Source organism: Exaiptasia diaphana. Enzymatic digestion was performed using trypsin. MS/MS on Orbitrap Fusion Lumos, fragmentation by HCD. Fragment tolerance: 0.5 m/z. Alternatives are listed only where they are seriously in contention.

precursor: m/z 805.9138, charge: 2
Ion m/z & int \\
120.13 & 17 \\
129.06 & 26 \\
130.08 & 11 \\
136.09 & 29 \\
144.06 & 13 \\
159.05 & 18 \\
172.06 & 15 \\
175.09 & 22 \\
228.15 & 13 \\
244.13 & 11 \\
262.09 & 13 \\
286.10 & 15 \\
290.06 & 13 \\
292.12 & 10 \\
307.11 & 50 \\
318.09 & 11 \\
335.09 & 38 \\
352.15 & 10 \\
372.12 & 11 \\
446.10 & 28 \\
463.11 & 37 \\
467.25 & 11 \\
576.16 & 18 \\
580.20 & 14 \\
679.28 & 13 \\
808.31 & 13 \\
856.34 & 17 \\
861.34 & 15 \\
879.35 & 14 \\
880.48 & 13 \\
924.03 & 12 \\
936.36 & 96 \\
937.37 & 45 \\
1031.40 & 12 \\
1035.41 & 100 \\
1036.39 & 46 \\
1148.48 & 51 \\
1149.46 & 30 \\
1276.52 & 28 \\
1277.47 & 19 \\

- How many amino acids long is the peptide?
  Residue count: 13.

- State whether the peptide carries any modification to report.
  Yes: carbamidomethylation on the N-terminus.

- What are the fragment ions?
  y1: 175.09
y3: 467.25
y4: 580.20
y5: 679.28
y6: 808.31
y7: 879.35
y8: 936.36
y9: 1035.41
y10: 1148.48
y11: 1276.52
b1: 172.06
b2: 335.09
b3: 463.11
b4: 576.16
b9: 1031.40
y2-H2O: 286.10
y7-H2O: 861.34
b2-NH3: 318.09
b3-NH3: 446.10
a1: 144.06
a2: 307.11
imm. Y: 136.09
y8 isotope: 937.37
y9 isotope: 1036.39
y10 isotope: 1149.46
y11 isotope: 1277.47

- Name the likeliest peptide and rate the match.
  - [Carbamidomethyl]-NYQIVGAEVIYER (prob. 0.85)

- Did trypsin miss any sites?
  Count: 0.